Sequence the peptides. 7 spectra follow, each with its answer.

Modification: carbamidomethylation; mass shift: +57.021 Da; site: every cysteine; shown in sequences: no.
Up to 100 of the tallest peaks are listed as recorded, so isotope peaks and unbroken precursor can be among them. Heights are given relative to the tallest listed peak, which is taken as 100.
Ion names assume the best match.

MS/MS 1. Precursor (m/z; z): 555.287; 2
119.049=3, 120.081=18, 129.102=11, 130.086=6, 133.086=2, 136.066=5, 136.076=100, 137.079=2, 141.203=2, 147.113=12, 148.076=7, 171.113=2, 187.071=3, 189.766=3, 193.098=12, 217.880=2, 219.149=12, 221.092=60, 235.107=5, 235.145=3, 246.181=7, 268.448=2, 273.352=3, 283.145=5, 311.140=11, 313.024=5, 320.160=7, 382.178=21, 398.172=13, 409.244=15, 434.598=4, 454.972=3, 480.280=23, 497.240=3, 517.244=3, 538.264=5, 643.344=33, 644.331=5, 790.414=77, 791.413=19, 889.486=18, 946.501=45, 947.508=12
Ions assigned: 147.113 y1, 246.181 y2, 409.244 y3, 480.280 y4, 643.344 y5, 790.414 y6, 889.486 y7, 946.501 y8, 221.092 b2, 320.160 b3, 129.102 y1-H2O, 130.086 y1-NH3, 193.098 a2, 235.107 internal-YA, 283.145 internal-FY-CO, 311.140 internal-FY, 382.178 internal-FYA, 398.172 internal-YAY, 497.240 internal-YAYV, 120.081 immonium F, 136.076 immonium Y, 137.079 immonium Y iso1, 791.413 y6 iso1, 947.508 y8 iso1
Peptide: YGVFYAYVK (very strong, 99%)
Backbone bonds with an ion: 8 of 8; Source protein: V-type proton ATPase subunit d 2 (ATP6V0D2, Q8N8Y2)

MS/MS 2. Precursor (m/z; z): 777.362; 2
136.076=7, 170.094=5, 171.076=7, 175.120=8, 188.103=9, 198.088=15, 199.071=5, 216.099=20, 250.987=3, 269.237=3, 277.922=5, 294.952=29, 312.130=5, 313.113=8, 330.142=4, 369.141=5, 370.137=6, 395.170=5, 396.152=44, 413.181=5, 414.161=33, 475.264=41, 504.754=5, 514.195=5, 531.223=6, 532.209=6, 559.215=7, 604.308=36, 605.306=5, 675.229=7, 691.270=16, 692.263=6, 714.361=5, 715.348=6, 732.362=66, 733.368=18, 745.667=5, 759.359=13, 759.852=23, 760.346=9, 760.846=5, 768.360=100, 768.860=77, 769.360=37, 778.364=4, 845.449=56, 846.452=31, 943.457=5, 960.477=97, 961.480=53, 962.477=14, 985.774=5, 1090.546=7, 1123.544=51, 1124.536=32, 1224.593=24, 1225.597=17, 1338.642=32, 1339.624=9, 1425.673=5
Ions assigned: 175.120 y1, 475.264 y4, 604.308 y5, 732.362 y6, 845.449 y7, 960.477 y8, 1123.544 y9, 1224.593 y10, 1338.642 y11, 1425.673 y12, 216.099 b2, 330.142 b3, 714.361 y6-H2O, 715.348 y6-NH3, 943.457 y8-NH3, 198.088 b2-H2O, 199.071 b2-NH3, 312.130 b3-H2O, 313.113 b3-NH3, 413.181 b4-H2O, 414.161 b4-NH3, 691.270 b6-H2O, 692.263 b6-NH3, 188.103 a2, 768.360 parent-H2O++, 136.076 immonium Y, 605.306 y5 iso1, 733.368 y6 iso1, 768.860 parent-H2O++ iso1, 769.360 parent-H2O++ iso2, 846.452 y7 iso1, 961.480 y8 iso1, 962.477 y8 iso2, 1225.597 y10 iso1
Peptide: QSNTYDLQESNVR (very strong, 99%)
Backbone bonds with an ion: 10 of 12; Source protein: Septin-6 (SEPTIN6, Q14141)

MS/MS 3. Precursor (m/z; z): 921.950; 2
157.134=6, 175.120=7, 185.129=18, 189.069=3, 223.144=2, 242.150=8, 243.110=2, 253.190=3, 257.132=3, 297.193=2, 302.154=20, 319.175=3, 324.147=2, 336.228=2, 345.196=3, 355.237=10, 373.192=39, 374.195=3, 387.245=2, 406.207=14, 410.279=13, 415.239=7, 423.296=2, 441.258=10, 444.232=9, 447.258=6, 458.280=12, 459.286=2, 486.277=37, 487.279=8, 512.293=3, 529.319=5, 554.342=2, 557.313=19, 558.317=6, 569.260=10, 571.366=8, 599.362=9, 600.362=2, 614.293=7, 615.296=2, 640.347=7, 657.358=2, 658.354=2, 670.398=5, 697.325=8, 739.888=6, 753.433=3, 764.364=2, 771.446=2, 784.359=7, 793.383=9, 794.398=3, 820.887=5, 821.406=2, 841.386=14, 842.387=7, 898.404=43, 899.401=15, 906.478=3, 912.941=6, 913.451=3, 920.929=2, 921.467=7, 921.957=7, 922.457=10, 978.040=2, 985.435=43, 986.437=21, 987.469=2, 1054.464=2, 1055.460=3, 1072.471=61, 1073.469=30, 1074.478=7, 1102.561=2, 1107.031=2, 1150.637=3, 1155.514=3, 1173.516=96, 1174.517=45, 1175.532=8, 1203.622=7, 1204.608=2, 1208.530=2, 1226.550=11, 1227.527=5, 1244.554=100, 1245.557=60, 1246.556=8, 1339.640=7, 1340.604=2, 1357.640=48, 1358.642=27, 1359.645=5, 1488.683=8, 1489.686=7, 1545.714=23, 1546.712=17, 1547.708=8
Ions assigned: 175.120 y1, 319.175 y3, 406.207 y4, 697.325 y6, 784.359 y7, 841.386 y8, 898.404 y9, 985.435 y10, 1072.471 y11, 1173.516 y12, 1244.554 y13, 1357.640 y14, 1488.683 y15, 1545.714 y16, 185.129 b2, 355.237 b4, 486.277 b5, 599.362 b6, 670.398 b7, 771.446 b8, 1054.464 y11-H2O, 1155.514 y12-H2O, 1226.550 y13-H2O, 1227.527 y13-NH3, 1339.640 y14-H2O, 1340.604 y14-NH3, 820.887 y17-H2O++, 753.433 b8-H2O, 157.134 a2, 458.280 a5, 571.366 a6, 921.957 parent++, 189.069 internal-GM, 242.150 internal-AIG, 302.154 internal-IGM, 373.192 internal-AIGM, 415.239 internal-IGML, 374.195 internal-AIGM iso1, 459.286 a5 iso1, 487.279 b5 iso1, 600.362 b6 iso1, 842.387 y8 iso1, 899.401 y9 iso1, 922.457 parent++ iso1, 986.437 y10 iso1, 1055.460 y11-H2O iso1, 1073.469 y11 iso1, 1074.478 y11 iso2, 1174.517 y12 iso1, 1245.557 y13 iso1, 1246.556 y13 iso2, 1358.642 y14 iso1, 1359.645 y14 iso2, 1489.686 y15 iso1, 1546.712 y16 iso1, 1547.708 y16 iso2
Peptide: IAIGMLATSSGGSQYSGSR (strong, 90%)
Backbone bonds with an ion: 15 of 18; Source protein: Transcription factor Dp family member 3 (TFDP3, Q5H9I0)

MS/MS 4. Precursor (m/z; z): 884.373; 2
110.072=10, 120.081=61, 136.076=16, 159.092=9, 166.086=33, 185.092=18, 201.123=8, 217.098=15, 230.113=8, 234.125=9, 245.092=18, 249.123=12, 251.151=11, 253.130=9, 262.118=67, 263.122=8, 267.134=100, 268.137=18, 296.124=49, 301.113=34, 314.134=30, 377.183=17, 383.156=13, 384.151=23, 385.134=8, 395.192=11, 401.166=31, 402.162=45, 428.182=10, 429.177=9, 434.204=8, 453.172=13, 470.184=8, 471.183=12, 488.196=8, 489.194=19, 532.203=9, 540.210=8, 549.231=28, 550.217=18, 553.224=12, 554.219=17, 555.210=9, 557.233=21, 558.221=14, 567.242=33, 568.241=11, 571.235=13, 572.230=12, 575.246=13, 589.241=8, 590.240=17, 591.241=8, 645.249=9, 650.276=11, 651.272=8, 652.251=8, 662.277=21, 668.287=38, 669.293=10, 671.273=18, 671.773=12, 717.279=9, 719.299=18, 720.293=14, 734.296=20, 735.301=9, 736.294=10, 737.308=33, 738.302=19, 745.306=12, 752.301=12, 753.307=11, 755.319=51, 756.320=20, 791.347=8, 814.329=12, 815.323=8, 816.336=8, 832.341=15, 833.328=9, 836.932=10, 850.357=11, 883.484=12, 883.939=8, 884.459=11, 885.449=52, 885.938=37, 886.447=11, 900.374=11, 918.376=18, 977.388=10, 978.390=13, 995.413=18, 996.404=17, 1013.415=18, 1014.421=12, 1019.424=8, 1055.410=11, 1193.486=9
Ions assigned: 166.086 y1, 267.134 y2, 395.192 y3, 567.242 y5, 668.287 y6, 755.319 y7, 918.376 y8, 1019.424 y9, 1193.486 y11, 262.118 b2, 575.246 b5, 662.277 b6, 850.357 b8, 1013.415 b9, 249.123 y2-H2O, 377.183 y3-H2O, 434.204 y4-H2O, 549.231 y5-H2O, 550.217 y5-NH3, 650.276 y6-H2O, 737.308 y7-H2O, 900.374 y8-H2O, 245.092 b2-NH3, 429.177 b4-NH3, 557.233 b5-H2O, 558.221 b5-NH3, 645.249 b6-NH3, 832.341 b8-H2O, 833.328 b8-NH3, 995.413 b9-H2O, 234.125 a2, 185.092 internal-PS, 230.113 internal-QT, 296.124 internal-PSE-H2O, 301.113 internal-N[+0.9840]GQ, 314.134 internal-PSE, 401.166 internal-PSES, 402.162 internal-TN[+0.9840]GQ, 488.196 internal-PSESS, 589.241 internal-PSESST, 120.081 immonium F, 136.076 immonium Y, 263.122 b2 iso1, 268.137 y2 iso1, 568.241 y5 iso1, 669.293 y6 iso1, 756.320 y7 iso1, 1014.421 b9 iso1
Peptide: FNPSESSTYSTN[+0.9840]GQTF (very strong, 99%)
Backbone bonds with an ion: 11 of 15; Source protein: Gastricsin (PGC, P20142)

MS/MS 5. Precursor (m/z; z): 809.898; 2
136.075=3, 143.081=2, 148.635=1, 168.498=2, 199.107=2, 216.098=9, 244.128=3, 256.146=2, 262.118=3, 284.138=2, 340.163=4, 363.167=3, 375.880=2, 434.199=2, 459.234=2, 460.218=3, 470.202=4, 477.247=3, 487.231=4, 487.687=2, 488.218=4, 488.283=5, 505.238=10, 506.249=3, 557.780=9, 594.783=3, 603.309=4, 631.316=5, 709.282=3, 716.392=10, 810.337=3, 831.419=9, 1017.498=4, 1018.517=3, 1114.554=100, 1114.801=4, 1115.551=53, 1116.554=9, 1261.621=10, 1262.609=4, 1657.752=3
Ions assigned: 488.283 y4, 603.309 y5, 716.392 y6, 831.419 y7, 1017.498 y8, 1114.554 y9, 557.780 y9++, 1261.621 y10, 631.316 y10++, 143.081 b2, 244.128 b3, 505.238 b5, 340.163 b4-H2O, 487.231 b5-H2O, 488.218 b5-NH3, 477.247 a5, 216.098 internal-TN, 256.146 internal-PW-CO, 262.118 internal-NF, 284.138 internal-PW, 363.167 internal-TNF, 434.199 internal-ATNF, 460.218 internal-TNFP, 1115.551 y9 iso1, 1116.554 y9 iso2
Peptide: AATNFPWDIDEALR (very strong, 99%)
Backbone bonds with an ion: 9 of 13

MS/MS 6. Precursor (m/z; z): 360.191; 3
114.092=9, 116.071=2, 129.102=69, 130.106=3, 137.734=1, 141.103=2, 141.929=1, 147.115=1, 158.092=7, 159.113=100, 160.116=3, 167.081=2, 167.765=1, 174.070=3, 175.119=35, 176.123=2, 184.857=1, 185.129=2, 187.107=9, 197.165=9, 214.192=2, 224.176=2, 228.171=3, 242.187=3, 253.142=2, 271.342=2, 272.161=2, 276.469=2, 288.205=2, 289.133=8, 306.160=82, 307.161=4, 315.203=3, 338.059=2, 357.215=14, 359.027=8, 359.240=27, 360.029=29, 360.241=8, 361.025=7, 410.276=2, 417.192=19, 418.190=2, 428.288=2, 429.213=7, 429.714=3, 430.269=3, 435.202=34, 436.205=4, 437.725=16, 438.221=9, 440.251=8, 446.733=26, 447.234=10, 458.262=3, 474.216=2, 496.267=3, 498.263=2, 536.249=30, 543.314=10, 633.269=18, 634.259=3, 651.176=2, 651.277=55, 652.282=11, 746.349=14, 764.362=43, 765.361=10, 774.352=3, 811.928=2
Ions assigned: 175.119 y1, 306.160 y2, 435.202 y3, 536.249 y4, 651.277 y5, 764.362 y6, 446.733 y7++, 187.107 b2, 315.203 b3, 428.288 b4, 543.314 b5, 272.161 b5++, 158.092 y1-NH3, 289.133 y2-NH3, 417.192 y3-H2O, 633.269 y5-H2O, 746.349 y6-H2O, 437.725 y7-H2O++, 438.221 y7-NH3++, 410.276 b4-H2O, 159.113 a2, 214.192 internal-KI-CO, 242.187 internal-KI, 357.215 internal-KID, 458.262 internal-KIDT, 160.116 a2 iso1, 176.123 y1 iso1, 307.161 y2 iso1, 436.205 y3 iso1, 447.234 y7++ iso1, 652.282 y5 iso1, 765.361 y6 iso1
Peptide: VSKIDTEMR (very strong, 99%)
Backbone bonds with an ion: 7 of 8; Source protein: V-type proton ATPase subunit d 2 (ATP6V0D2, Q8N8Y2)

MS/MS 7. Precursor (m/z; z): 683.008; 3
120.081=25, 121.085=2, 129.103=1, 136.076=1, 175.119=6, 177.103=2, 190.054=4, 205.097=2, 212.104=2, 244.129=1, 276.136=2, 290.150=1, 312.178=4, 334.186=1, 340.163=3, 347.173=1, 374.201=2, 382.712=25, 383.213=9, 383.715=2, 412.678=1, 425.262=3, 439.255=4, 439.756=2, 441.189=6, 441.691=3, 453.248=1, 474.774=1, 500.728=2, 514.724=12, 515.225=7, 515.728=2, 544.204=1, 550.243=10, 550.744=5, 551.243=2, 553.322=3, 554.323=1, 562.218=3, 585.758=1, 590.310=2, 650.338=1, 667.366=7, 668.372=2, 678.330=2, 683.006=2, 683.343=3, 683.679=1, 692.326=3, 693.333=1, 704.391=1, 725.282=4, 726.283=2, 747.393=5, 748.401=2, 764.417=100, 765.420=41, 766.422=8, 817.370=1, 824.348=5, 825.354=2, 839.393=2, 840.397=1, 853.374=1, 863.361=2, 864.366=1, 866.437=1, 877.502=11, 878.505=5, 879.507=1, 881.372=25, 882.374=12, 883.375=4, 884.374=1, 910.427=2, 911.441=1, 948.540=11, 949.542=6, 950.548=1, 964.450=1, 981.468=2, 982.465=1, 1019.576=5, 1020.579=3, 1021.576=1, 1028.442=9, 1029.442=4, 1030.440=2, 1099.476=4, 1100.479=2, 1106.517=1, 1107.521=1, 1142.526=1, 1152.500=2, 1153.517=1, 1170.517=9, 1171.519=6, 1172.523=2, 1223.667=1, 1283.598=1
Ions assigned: 175.119 y1, 312.178 y2, 425.262 y3, 553.322 y4, 667.366 y5, 334.186 y5++, 764.417 y6, 382.712 y6++, 877.502 y7, 439.255 y7++, 948.540 y8, 474.774 y8++, 1019.576 y9, 1223.667 y11, 190.054 b1, 562.218 b4, 725.282 b5, 824.348 b6, 412.678 b6++, 881.372 b7, 441.189 b7++, 1028.442 b8, 514.724 b8++, 1099.476 b9, 550.243 b9++, 1170.517 b10, 585.758 b10++, 1283.598 b11, 650.338 y5-NH3, 747.393 y6-NH3, 374.201 y6-NH3++, 544.204 b4-H2O, 817.370 b7-CH4SO, 863.361 b7-H2O, 1106.517 b10-CH4SO, 1152.500 b10-H2O, 853.374 a7, 1142.526 a10, 683.006 parent+++, 177.103 internal-GF-CO, 205.097 internal-GF, 212.104 internal-PN, 244.129 internal-DK, 276.136 internal-GFA, 290.150 internal-FAA, 340.163 internal-PNQ, 347.173 internal-GFAA, 453.248 internal-LPNQ, 590.310 internal-PNQLH, 120.081 immonium F, 136.076 immonium Y, 121.085 immonium F iso1, 383.213 y6++ iso1, 383.715 y6++ iso2, 439.756 y7++ iso1, 441.691 b7++ iso1, 515.225 b8++ iso1, 515.728 b8++ iso2, 550.744 b9++ iso1, 551.243 b9++ iso2, 554.323 y4 iso1, 668.372 y5 iso1, 683.343 parent+++ iso1, 683.679 parent+++ iso2, 726.283 b5 iso1, 748.401 y6-NH3 iso1, 765.420 y6 iso1, 766.422 y6 iso2, 825.354 b6 iso1, 864.366 b7-H2O iso1, 878.505 y7 iso1, 879.507 y7 iso2, 882.374 b7 iso1, 883.375 b7 iso2, 884.374 b7 iso3, 949.542 y8 iso1, 950.548 y8 iso2, 1020.579 y9 iso1, 1021.576 y9 iso2, 1029.442 b8 iso1, 1030.440 b8 iso2, 1100.479 b9 iso1, 1107.521 b10-CH4SO iso1, 1171.519 b10 iso1, 1172.523 b10 iso2
Peptide: [+42.0106]-M[+15.9949]DKEYVGFAALPNQLHR (very strong, 99%)
Backbone bonds with an ion: 14 of 16; Source protein: Septin-1 (SEPTIN1, Q8WYJ6)

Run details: The sample was obtained from Homo sapiens. Precursor fragmentation: HCD.